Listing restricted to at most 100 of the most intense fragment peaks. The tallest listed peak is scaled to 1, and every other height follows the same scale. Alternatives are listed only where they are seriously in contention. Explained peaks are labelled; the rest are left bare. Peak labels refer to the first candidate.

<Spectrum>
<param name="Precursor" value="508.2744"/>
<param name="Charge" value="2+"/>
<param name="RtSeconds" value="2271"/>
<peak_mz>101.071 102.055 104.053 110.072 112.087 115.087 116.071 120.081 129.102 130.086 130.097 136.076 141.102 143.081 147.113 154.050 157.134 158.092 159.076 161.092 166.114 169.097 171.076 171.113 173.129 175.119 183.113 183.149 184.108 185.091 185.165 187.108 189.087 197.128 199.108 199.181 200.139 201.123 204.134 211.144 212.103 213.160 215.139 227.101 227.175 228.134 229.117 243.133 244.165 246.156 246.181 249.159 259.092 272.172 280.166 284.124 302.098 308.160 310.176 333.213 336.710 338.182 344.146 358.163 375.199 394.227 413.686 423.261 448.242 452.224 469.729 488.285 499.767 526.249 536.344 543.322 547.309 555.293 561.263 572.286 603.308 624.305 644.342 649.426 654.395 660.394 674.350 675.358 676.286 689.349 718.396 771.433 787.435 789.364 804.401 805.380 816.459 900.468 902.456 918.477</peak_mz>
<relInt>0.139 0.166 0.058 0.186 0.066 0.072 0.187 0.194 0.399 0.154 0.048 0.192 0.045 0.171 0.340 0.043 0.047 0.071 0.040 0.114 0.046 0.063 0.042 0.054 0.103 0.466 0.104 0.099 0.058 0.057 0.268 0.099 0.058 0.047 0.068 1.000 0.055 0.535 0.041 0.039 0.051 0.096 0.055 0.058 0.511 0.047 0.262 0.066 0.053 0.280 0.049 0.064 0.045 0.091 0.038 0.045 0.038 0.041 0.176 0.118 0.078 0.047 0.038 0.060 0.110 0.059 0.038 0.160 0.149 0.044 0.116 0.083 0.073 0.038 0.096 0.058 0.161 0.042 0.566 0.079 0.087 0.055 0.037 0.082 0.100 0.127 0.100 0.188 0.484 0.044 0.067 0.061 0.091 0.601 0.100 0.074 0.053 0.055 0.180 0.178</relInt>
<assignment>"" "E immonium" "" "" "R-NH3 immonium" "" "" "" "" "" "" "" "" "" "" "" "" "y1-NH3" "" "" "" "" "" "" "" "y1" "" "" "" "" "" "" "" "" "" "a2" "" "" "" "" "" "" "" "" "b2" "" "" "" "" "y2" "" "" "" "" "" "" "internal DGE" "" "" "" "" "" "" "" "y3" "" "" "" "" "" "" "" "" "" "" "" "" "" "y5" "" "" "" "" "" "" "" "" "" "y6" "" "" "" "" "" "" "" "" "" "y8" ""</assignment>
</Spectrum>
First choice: ILIDGEEAR
Chance of being right: 0.99
Alternative assignments: none
Molecular formula: C43H74N12O16
Monoisotopic mass: 1014.5346 Da
Precursor mass error: -0.3 ppm
Intensity explained: 30%
Protein match: LD37974p (PIG-U, Q9VLK0)
Position in protein: 414-422
Protein's organism: Drosophila melanogaster
Measured neutral mass: 1014.534 Da

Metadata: Taxon: Drosophila melanogaster. The proteins underwent trypsin digestion. The measurements used Q Exactive as the mass spectrometer and HCD for fragmentation.